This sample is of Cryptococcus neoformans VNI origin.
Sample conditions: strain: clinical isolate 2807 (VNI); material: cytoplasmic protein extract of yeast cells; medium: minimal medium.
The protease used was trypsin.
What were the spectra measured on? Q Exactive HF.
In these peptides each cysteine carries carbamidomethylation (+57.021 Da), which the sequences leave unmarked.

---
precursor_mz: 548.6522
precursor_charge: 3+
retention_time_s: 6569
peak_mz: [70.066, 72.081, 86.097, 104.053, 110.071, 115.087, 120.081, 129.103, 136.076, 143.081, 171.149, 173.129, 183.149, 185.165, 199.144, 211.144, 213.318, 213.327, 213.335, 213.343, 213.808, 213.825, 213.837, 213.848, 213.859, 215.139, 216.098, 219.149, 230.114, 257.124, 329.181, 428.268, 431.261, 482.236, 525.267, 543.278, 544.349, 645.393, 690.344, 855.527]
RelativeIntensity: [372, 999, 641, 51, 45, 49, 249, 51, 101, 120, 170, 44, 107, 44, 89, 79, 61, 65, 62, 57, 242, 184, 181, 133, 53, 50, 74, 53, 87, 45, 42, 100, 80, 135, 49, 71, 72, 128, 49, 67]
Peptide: AAAETVFVPLTIGGGIK (90%)
Modified residues: none
Formula: C76H126N18O22
Precursor error: +3.3 ppm
Source protein: Imidazole glycerol phosphate synthase hisHF (CNAG_00743, J9VFK1)
Species: Cryptococcus neoformans
Residues the ladder does not order: A3-V6, P9-L10, G13-K17
Explained peaks:
m/z 70.07: immonium P
m/z 72.08: immonium V
m/z 86.10: immonium L/I
m/z 115.09: a2
m/z 120.08: immonium F
m/z 129.10: y1-H2O
m/z 143.08: b2
m/z 183.15: PL-CO internal
m/z 211.14: PL internal
m/z 215.14: LT internal
m/z 329.18: TIGG internal
m/z 428.27: y9++
m/z 431.26: y5
m/z 525.27: b6-H2O
m/z 543.28: b6
m/z 544.35: y6
m/z 645.39: y7
m/z 690.34: b7
m/z 855.53: y9